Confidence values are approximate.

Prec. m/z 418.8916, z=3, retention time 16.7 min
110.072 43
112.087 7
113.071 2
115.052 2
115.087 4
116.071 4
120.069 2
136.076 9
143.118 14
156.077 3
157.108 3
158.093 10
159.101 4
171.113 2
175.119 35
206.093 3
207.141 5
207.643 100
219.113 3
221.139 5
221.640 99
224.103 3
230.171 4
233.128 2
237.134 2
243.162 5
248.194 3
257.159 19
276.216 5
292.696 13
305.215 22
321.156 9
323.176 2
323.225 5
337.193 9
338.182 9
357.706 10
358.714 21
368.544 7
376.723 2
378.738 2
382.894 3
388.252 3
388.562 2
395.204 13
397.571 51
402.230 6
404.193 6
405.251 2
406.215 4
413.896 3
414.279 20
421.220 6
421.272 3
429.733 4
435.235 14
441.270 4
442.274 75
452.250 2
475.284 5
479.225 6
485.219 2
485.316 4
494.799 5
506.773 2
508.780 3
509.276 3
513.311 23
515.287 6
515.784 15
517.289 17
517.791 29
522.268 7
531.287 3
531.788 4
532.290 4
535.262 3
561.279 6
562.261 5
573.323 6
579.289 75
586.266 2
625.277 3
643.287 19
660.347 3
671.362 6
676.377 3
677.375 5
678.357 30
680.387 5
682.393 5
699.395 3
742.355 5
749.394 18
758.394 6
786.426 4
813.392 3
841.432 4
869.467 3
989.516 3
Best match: (+304.21)-HAVGTM(+15.99)YR (prob. 99%)
Mass error: +1.5 ppm | Matched intensity: 51% | Cleavages seen: 7 of 7 | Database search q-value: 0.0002 | Protein match: Mitochondrial thiamine pyrophosphate carrier (SLC25A19, Q9HC21) | Location: 160-167 | Organism: Homo sapiens | Observed mass: 1253.653 Da | Residues whose order the peaks leave open: none
Peak labels: 110.072: imm H, 112.087: imm R-17, 136.076: imm Y, 157.108: y1-18, 158.093: y1-17, 175.119: y1, 221.640: b1^2, 257.159: b2^2, 305.215: cleaved tag, 321.156: y2-17, 338.182: y2, 376.723: b5-18^2, 414.279: a1, 421.220: y3-64, 442.274: b1, 485.219: y3, 485.316: a2, 513.311: b2, 522.268: y4-64, 579.289: y5-64, 586.266: y4, 625.277: y5-18, 643.287: y5, 678.357: y6-64, 742.355: y6, 749.394: y7-64, 813.392: y7

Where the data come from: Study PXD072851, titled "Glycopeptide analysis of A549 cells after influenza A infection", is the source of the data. Host proteins cross-linked to influenza A haemagglutinin were knocked down by siRNA in A549 cells, and the effect on the host proteome and on haemagglutinin glycosylation after infection was measured. Full proteome and glycopeptide-enriched samples were TMT-labelled, pooled and pre-fractionated before LC-MS/MS; these runs are full-proteome fractions of one TMT set. Sample details: organism: Homo sapiens; influenza A virus; strain: A549; material: cells; fraction: F14. Protease for the digest: trypsin. Which fragmentation method? HCD.